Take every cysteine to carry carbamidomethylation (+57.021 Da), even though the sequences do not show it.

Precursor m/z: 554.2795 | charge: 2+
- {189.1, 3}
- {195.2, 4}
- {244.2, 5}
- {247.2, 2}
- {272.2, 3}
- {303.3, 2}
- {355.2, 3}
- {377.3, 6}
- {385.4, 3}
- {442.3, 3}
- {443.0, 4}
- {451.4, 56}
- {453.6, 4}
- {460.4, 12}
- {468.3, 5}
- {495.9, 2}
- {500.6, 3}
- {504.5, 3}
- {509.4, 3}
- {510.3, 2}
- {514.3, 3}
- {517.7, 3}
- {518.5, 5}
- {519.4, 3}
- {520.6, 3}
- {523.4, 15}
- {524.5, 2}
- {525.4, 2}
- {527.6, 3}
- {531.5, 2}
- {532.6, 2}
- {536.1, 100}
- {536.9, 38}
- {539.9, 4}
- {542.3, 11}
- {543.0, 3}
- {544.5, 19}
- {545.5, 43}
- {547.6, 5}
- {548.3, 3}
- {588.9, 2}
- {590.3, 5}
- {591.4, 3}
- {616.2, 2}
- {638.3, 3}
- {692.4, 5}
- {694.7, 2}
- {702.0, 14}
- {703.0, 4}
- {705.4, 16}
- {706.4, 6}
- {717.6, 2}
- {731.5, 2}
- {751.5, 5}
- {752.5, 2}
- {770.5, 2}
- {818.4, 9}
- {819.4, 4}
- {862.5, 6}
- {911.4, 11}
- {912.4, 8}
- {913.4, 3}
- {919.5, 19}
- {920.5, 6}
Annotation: 451.4 y8-18^2+; 545.5 p-18^2+; 919.5 y8; 705.4 y6; 460.4 y8^2+; 818.4 y7; 920.5 y8 iso1; 377.3 y3; 706.4 y6 iso1; 590.3 y5; 819.4 y7 iso1; 272.2 b3-18; 189.1 b2; 731.5 b7
Likeliest peptide: TSTLDNVTEK, confident, 99%
Chemical formula: C45H78N12O20
Precursor mass error: -1.0 ppm
Matched intensity: 35%
Stretches of unproven order: T1-S2, N6-V7, T8-K10

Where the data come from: Organism of origin: Magallana gigas. Experimental condition: material: gill mitochondria; extract: phosphoprotein-enriched mitochondrial proteins. For digestion, trypsin was used. Expect fragment mass errors of up to 0.5 m/z.